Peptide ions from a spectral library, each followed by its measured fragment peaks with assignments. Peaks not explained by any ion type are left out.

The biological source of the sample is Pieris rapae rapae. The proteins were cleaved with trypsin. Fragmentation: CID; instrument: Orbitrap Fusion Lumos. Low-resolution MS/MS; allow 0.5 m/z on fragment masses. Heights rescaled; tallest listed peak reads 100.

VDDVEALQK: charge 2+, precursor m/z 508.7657
215.1 14 b2
330.1 26 b3
401.1 16 a4
411.0 19 b4-H2O
459.2 53 y4
499.8 100 precursor-H2O++
588.2 56 y5
589.2 16 y5 isotope
802.4 63 y7
803.4 27 y7 isotope
Estimated probability: 98%

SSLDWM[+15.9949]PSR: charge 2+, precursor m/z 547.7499
175.0 12 y1 or b2
270.1 13 b3-H2O
359.2 63 y3
403.1 21 b4
460.7 47 y7++
506.1 37 y4
538.8 100 precursor-H2O++
589.1 12 b5
692.2 36 y5
693.0 21 y5 isotope
736.2 32 b6
807.2 36 y6
920.2 19 b8 or y7
Estimated probability: 99%

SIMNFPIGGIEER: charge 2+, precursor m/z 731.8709
429.1 5 b4-NH3
433.1 10 y3
446.1 7 b4
509.4 4 y9++
565.1 6 a5
575.3 9 b5-H2O
576.1 17 b5-NH3
577.1 4 b5-NH3 isotope
593.2 39 b5
594.3 7 b5 isotope
603.2 7 y5
632.0 44 y11++
660.3 19 y6
661.2 6 y6 isotope
755.2 13 y7-H2O
803.3 6 b7
870.4 100 y8
871.3 51 y8 isotope
1017.4 15 y9
1018.4 8 y9 isotope
1030.4 5 b10
1131.5 13 y10
1132.4 6 y10 isotope
1262.5 4 y11
1263.4 4 y11 isotope
Estimated probability: 99%

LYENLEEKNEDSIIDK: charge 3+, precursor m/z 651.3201
249.1 13 a2
277.1 4 b2
531.1 7 y9++
575.2 6 y5
596.0 9 y10++
631.9 10 b10++
633.0 10 b5
690.3 13 y6
773.9 11 y13++
819.3 3 y7
829.7 20 y14-H2O++ or y14-NH3++
838.5 100 y14++
919.8 12 y15++
933.4 3 y8
Estimated probability: 99%